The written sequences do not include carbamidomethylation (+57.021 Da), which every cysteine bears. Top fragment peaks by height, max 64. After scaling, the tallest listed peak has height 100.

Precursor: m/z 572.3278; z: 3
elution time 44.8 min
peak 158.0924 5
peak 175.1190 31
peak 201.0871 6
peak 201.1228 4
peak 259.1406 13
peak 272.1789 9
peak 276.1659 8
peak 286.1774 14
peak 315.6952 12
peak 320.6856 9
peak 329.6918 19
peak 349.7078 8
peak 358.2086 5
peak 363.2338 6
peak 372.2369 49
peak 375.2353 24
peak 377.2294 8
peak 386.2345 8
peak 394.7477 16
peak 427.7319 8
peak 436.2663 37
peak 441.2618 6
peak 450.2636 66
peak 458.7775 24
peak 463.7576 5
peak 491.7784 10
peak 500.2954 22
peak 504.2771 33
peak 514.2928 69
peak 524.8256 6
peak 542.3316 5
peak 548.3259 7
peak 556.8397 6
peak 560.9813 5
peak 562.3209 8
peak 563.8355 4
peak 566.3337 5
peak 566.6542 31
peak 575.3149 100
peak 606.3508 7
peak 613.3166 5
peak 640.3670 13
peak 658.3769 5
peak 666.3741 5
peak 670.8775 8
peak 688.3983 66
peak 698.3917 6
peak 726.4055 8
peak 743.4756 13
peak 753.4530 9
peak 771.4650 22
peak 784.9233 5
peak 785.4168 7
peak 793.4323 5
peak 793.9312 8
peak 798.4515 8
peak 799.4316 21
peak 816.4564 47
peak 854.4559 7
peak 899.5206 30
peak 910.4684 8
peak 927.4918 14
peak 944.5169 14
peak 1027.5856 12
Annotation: y1 +R (175.1190), y2 +T (276.1659), y3 +V (375.2353), y4 +E (504.2771), y5 +A (575.3149), y6 +L (688.3983), y7 +Q (816.4564), y8 +Q (944.5169), b2 +K(me2)E (286.1774), b5 +K(me2)ES (658.3769), b5++ (329.6918), b6 +L (771.4650), b6++ (386.2345), b7 +Q (899.5206), b7++ (450.2636), b8 +Q (1027.5856), b8++ (514.2928), b10++ +LA (606.3508), b11++ +E (670.8775), y1-NH3 (158.0924), y2-NH3 (259.1406), y3-NH3 (358.2086), y7-H2O (798.4515), y7-NH3 (799.4316), y8-NH3 (927.4918), y8-H2O++ (463.7576), b5-H2O (640.3670), b5-H2O++ (320.6856), b6-H2O (753.4530), b6-H2O++ (377.2294), b7-H2O++ (441.2618), b9-NH3++ (562.3209), precursor-NH3+++ (566.6542), internal AE (201.0871), internal SL (201.1228)
Assignment: K(me2)EK(me2)ESLQQLAEVTR - 0.70; (me2)-KEK(me2)ESLQQLAEVTR - 0.10; anything else - 0.20
Positional isomers that this scan does not fully resolve.
Observed mass: 1713.962 Da

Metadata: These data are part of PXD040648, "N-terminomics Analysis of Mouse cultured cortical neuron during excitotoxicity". Sample species: Mus musculus. Sample conditions: strain: C57BL/6; material: primary cortical neurons (embryonic, 7 days in vitro); medium: neurobasal medium with B27; extract: N-terminal peptide enrichment (TAILS); fraction: fraction 2. The protease here was trypsin. Precursors were fragmented using HCD; instrument: LTQ Orbitrap.